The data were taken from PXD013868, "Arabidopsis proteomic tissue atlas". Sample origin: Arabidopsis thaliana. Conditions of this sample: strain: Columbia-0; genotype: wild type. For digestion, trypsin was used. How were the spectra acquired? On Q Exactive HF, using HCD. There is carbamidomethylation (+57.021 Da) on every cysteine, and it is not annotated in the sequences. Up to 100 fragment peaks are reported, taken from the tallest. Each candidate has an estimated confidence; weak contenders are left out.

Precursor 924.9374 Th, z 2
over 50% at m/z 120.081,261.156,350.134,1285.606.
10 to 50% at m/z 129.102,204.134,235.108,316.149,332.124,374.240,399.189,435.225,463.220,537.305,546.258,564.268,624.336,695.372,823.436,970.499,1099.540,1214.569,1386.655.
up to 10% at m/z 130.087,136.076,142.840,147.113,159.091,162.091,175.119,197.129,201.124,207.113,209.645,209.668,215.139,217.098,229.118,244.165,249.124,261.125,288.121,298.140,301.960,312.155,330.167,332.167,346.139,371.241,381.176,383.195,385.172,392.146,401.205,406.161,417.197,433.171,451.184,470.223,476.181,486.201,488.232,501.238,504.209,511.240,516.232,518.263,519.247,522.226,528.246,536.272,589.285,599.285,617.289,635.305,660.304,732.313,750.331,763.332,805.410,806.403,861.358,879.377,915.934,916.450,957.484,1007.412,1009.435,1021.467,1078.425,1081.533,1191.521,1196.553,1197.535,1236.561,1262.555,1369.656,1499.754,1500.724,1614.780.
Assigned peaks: 147.113 y1, 204.134 y2, 261.156 y3, 374.240 y4, 537.305 y5, 624.336 y6, 695.372 y7, 823.436 y8, 970.499 y9, 1099.540 y10, 1214.569 y11, 1285.606 y12, 1386.655 y13, 1614.780 y15, 235.108 b2, 350.134 b3, 463.220 b4, 564.268 b5, 635.305 b6, 750.331 b7, 879.377 b8, 129.102 y1-H2O, 130.087 y1-NH3, 806.403 y8-NH3, 1081.533 y10-H2O, 1196.553 y11-H2O, 1197.535 y11-NH3, 217.098 b2-H2O, 332.124 b3-H2O, 546.258 b5-H2O, 617.289 b6-H2O, 861.358 b8-H2O, 207.113 a2, 435.225 a4, 536.272 a5, 915.934 p-H2O++, 197.129 internal LT-H2O, 201.124 internal DL-CO, 215.139 internal LT, 229.118 internal DL, 288.121 internal TAD, 298.140 internal SDL-H2O, 312.155 internal DLT-H2O, 316.149 internal SDL, 330.167 internal DLT, 392.146 internal DEF, 401.205 internal DLTA, 417.197 internal SDLT, 120.081 imm. F, 136.076 imm. Y
Candidate: FSDLTADEFQASYLGGK
Confidence in the match: 99%
Modifications: none; Molecular formula: C83H121N19O29; Explained intensity: 81%; Backbone bonds with an ion: 15 of 16; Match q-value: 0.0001